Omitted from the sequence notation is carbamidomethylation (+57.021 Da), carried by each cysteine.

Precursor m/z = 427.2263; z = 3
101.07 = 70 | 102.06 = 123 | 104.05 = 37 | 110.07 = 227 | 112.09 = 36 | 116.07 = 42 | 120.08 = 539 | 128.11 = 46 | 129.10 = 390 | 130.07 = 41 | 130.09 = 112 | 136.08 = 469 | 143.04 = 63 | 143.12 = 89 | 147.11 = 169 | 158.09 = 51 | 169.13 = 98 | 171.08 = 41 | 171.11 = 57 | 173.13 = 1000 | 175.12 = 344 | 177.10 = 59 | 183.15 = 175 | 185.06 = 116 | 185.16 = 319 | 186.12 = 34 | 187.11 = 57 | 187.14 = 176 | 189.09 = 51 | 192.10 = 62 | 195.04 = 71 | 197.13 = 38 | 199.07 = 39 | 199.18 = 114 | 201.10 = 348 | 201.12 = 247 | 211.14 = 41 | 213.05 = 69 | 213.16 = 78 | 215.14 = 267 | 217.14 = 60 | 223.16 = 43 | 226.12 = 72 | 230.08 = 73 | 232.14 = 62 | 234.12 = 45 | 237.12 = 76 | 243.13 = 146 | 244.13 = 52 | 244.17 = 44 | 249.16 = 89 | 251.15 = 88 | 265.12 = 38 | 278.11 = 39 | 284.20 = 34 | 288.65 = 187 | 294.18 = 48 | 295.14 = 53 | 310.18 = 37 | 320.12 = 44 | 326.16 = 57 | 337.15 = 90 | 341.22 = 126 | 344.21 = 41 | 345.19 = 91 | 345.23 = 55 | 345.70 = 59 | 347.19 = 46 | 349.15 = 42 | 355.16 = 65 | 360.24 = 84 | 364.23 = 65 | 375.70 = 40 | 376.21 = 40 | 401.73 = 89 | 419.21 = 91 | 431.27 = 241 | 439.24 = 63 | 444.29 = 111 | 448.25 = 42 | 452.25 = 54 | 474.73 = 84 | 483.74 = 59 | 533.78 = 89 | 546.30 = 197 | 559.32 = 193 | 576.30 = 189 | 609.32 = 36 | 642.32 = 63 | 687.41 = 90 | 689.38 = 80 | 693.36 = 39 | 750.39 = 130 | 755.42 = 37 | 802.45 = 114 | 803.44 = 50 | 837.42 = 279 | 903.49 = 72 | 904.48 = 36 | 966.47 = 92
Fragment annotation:
m/z 175.12: y1 +R
m/z 360.24: y3 +GK
m/z 431.27: y4 +A
m/z 546.30: y5 +D
m/z 693.36: y6 +F
m/z 347.19: y6++
m/z 750.39: y7 +G
m/z 375.70: y7++
m/z 837.42: y8 +S
m/z 419.21: y8++
m/z 966.47: y9 +E
m/z 483.74: y9++
m/z 201.12: b2 +SL
m/z 158.09: y1-NH3
m/z 474.73: y9-H2O++
m/z 173.13: a2
m/z 320.12: internal GFD
m/z 102.06: E immonium
m/z 112.09: R-NH3 immonium
m/z 120.08: F immonium
Interpretation: SLIESGFDAGKR
Confidence: 99%
Runners-up: n/a
Modified residues: none
Calculated mass: 1278.6568 Da
Mass error: +0.2 ppm
Explained intensity: 33%
Bond coverage: 9 of 11
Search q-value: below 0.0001
Protein match: FAD-binding FR-type domain-containing protein (LOC100796877, I1LEP0)
Position in protein: 187-198
Probable co-eluting peptide: VLYTDKDVLGR [z=3] - b2 213.16, y2 232.14, y3 345.23, y4 444.29, y5 559.32, y6 687.41, y8 903.49

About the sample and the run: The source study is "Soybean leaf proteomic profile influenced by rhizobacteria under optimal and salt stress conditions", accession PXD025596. Sample from Glycine max. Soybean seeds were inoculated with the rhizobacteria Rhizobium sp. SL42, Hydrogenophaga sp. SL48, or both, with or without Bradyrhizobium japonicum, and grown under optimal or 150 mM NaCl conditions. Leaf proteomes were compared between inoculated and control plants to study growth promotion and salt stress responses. The sample was digested using trypsin. The spectra were recorded on Q Exactive HF.